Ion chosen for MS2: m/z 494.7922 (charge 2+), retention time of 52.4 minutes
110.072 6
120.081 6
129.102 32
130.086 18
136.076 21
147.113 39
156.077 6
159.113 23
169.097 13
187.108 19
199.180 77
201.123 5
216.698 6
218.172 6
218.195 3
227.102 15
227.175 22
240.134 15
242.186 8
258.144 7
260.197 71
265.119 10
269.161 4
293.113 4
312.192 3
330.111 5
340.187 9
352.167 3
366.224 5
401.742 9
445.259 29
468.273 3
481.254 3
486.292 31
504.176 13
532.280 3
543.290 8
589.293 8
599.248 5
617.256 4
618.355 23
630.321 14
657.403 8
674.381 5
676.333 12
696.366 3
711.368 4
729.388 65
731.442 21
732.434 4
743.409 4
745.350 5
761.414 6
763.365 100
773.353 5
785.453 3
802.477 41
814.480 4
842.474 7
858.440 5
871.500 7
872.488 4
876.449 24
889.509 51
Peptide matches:
#1 VSALSRDIK (0.99)
Formula: C42H77N13O14
Protein: V-type proton ATPase catalytic subunit A (Atp6v1a, P50516)
Position in protein: 124-132
Cleavage: one end was not made by the enzyme
Order not fixed by the main ion series: S5-D7
Interpreted peaks: 147.113: y1, 260.197: y2, 618.355: y5, 731.442: y6, 366.224: y6²⁺, 802.477: y7, 401.742: y7²⁺, 889.509: y8, 445.259: y8²⁺, 187.108: b2, 258.144: b3, 729.388: b7, 842.474: b8, 129.102: y1-H2O, 130.086: y1-NH3, 242.186: y2-H2O, 785.453: y7-NH3, 871.500: y8-H2O, 872.488: y8-NH3, 169.097: b2-H2O, 240.134: b3-H2O, 159.113: a2, 814.480: a8, 201.123: LS internal

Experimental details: Sample source (organism): Mus musculus. The digest was prepared with trypsin. The fragmentation method was HCD, and the measurements were made on Q Exactive HF.